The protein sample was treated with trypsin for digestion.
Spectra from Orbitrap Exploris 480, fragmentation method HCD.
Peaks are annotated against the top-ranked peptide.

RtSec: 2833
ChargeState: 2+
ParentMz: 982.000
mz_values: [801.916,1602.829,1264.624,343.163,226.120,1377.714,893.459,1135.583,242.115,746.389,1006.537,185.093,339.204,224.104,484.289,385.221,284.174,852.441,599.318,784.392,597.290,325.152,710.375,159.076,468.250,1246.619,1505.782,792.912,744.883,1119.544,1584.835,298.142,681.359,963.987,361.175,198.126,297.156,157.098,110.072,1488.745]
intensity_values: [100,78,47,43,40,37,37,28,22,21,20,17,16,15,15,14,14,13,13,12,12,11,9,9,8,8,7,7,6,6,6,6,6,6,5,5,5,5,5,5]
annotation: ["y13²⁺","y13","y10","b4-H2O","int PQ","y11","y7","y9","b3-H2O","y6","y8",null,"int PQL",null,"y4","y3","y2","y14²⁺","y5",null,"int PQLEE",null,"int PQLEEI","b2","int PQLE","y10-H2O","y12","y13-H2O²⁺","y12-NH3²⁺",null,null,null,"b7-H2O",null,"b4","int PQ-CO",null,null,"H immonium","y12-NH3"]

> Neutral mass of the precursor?
1961.985 Da, found by subtracting 1.00728 from the m/z and multiplying the difference by 2.

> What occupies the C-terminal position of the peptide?
Lysine, written K.

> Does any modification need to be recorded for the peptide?
No, nothing to report.

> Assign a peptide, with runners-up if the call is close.
GTTTPQLEEIFFDVTHK [confident]